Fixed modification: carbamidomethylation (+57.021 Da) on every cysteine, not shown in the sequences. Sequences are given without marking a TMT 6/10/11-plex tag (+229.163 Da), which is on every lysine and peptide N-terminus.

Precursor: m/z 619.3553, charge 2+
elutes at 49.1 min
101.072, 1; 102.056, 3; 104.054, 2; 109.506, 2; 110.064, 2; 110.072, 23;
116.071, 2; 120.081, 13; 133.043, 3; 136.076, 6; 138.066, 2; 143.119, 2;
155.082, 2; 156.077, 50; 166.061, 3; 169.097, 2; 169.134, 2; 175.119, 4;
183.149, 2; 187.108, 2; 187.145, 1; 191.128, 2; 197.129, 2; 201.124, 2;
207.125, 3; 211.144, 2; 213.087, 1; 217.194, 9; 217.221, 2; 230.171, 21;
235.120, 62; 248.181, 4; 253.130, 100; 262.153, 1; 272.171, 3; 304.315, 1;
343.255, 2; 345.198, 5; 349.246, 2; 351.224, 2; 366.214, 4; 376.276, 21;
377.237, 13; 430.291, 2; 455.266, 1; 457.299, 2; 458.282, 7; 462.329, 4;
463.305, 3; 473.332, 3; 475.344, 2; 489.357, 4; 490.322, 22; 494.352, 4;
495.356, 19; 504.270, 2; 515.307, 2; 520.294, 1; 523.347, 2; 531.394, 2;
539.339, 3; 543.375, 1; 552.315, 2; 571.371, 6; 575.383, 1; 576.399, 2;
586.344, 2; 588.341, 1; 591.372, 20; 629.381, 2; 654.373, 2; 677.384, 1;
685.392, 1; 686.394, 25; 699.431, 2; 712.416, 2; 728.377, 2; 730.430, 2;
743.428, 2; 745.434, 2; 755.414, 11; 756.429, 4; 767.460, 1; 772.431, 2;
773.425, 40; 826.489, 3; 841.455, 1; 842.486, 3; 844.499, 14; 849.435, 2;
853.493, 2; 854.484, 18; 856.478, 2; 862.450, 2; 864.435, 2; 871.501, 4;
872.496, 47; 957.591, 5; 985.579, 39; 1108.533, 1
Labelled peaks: 110.072: immonium H, 138.066: y1-H2O+, 156.077: y1+, 169.097: int. SV-H2O, 183.149: int. LP-CO, 187.108: int. SV, 211.144: int. LP, 230.171: tag ion, 235.120: y2-H2O+, 253.130: y2+, 345.198: b1+, 366.214: y3+, 430.291: a2+, 458.282: b2+, 543.375: a3+, 552.315: y5+, 571.371: b3+, 686.394: b4+, 745.434: a5+, 755.414: b5-H2O+, 773.425: b5+, 844.499: a6+, 854.484: b6-H2O+, 872.496: b6+, 985.579: b7+
Top hit: DLLDSVLPH 0.99
Modifications: only the fixed ones; Calculated monoisotopic mass: 1236.6917 Da; Error: +3.5 ppm; Explained intensity: 64%; Cleavages seen: 8 of 8; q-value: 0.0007; Protein match: Cullin-associated NEDD8-dissociated protein 1 (Cand1, P97536); Neutral mass: 1236.696 Da; Specificity: one end was not made by the enzyme; Order taken from the database: none

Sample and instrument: Organism of origin: Rattus norvegicus. The sample: material: adenohypophysis; multiplexed conditions: negative control and GnRH (gonadorelin) treated. Proteins were cut into peptides with trypsin. Acquisition details: instrument Q Exactive HF, fragmentation HCD.